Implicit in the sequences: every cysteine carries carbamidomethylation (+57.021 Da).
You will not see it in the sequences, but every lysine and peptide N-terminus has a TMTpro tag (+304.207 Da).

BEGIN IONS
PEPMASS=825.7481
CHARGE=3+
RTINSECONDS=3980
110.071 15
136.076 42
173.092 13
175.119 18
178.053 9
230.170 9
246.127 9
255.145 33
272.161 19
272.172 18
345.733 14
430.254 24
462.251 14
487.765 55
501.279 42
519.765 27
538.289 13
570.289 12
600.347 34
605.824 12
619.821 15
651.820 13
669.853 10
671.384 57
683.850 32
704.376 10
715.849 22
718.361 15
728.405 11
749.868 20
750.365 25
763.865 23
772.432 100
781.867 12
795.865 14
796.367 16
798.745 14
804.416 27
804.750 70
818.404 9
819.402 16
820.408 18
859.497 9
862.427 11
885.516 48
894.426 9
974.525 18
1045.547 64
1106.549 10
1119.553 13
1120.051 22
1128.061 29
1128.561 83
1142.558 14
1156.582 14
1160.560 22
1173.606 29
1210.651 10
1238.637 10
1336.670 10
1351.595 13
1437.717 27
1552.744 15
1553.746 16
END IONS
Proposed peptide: RSM[Oxidation]IDDTYQCLTAVAGTPR, 0.99
Modified residues: oxidation on M3; Backbone bonds with an ion: 12 of 18; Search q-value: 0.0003; Taxon: Mus musculus; Measured neutral mass: 2474.222 Da; Order not fixed by the main ion series: R1-D5, A15-T17
Peaks accounted for: imm. Y 136.076, int(TA) 173.092, y1 175.119, y2-NH3 255.145, int(TAV) 272.161, y2 272.172, b5(2+) 462.251, y5 501.279, b6(2+) 519.765, b7(2+) 570.289, y6 600.347, b8(2+) 651.820, y7 671.384, b9(2+) 715.849, y8 772.432, b10(2+) 795.865, b10(2+) 13C 796.367, precursor-CH4SO(3+) 804.416, precursor-CH4SO(3+) 13C 804.750, b5-CH4SO 859.497, y9 885.516, b12-NH3(2+) 894.426, b6-CH4SO 974.525, y10 1045.547, b18-NH3(2+) 1142.558, y11-NH3 1156.582, y11 1173.606, b8-CH4SO 1238.637, y12 1336.670, y13 1437.717, y14 1552.744, y14 13C 1553.746

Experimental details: Species in the dataset: Acyrthosiphon pisum and Mus musculus. The sample: material: tissue membrane protein fraction (pooled TMT mix of six tissues); tmt channels: kidney, heart, brain, liver, brown adipose tissue, white adipose tissue (2 replicates each), tissue mixture; extract: SDC-ACE enriched de-palmitoylated peptides; method: TMTpro labelling, high pH RP fractionation, Orbitrap Exploris 480, HCD; fraction: high pH fraction 05. The digestion used trypsin. Peptides were fragmented with HCD.